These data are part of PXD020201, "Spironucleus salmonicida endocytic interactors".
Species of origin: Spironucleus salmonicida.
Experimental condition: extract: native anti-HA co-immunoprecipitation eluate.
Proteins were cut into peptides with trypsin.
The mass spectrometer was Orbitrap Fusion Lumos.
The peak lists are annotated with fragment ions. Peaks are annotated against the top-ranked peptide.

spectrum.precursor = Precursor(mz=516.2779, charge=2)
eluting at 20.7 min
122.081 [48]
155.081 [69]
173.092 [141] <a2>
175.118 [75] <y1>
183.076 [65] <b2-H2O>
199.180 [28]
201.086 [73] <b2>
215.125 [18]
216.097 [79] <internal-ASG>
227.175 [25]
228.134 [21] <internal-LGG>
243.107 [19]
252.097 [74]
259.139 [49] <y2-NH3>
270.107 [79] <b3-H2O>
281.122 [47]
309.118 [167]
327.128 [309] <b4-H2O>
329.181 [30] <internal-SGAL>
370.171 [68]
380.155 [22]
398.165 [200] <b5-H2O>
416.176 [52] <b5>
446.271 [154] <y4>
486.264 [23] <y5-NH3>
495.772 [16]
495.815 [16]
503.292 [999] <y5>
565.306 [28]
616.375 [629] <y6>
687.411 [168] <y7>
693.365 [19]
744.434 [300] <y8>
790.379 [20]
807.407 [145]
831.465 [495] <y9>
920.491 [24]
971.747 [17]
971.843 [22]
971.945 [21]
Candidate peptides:
- EASGALGGLTR [99%]
Mods: none; Chemical formula: C42H74N14O16; Calculated monoisotopic mass: 1030.5407 Da; Precursor mass error: +0.5 ppm; Bonds covered: 7 of 10; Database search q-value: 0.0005; From protein: threonine--tRNA ligase (SS50377_10888, V6LW53); Precursor neutral mass: 1030.541 Da